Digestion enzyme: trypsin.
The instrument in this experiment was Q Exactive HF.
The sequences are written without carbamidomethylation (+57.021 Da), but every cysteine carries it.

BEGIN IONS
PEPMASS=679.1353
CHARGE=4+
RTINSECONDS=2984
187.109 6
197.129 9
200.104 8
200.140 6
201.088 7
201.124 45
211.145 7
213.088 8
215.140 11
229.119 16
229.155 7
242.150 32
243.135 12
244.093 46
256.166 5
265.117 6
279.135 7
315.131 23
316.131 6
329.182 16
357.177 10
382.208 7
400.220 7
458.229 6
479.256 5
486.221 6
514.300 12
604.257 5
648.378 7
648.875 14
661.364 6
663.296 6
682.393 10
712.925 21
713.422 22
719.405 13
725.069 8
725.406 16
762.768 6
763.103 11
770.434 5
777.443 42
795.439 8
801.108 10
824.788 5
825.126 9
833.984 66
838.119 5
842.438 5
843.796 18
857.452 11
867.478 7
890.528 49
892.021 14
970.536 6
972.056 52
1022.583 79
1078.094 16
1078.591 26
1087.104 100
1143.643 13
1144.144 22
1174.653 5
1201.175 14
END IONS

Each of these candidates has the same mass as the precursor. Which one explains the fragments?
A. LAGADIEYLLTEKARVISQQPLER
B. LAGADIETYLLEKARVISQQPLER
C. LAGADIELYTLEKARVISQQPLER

B = LAGADIETYLLEKARVISQQPLER. Matched b and y fragment ions: 17 for A, 20 for B and 18 for C.

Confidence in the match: secure, 99%
Marked peaks: int(AGA) (200.10) | int(KA) (200.14) | int(IS) (201.12) | int(PL) (211.15) | int(IE-CO) (215.14) | int(DI) (229.12) | b3+ (242.15) | int(IE) (243.14) | int(GAD) (244.09) | int(TY) (265.12) | int(AGAD) (315.13) | int(EKA) (329.18) | int(GADI) (357.18) | y3-NH3+ (400.22) | y4+ (514.30) | y16+++ (648.38) | y11++ (648.88) | y12++ (712.93) | y12++ 13C (713.42) | y18+++ (725.07) | y18+++ 13C (725.41) | y19+++ (762.77) | y19+++ 13C (763.10) | y13++ (777.44) | y20+++ (801.11) | y21+++ (824.79) | y21+++ 13C (825.13) | y14++ (833.98) | y22+++ (843.80) | y7+ (857.45) | y23+++ (867.48) | y15++ (890.53) | y8+ (970.54) | y16++ (972.06) | y17++ (1022.58) | y18-H2O++ (1078.09) | y18-NH3++ (1078.59) | y18++ (1087.10) | y19++ (1143.64) | y19++ 13C (1144.14)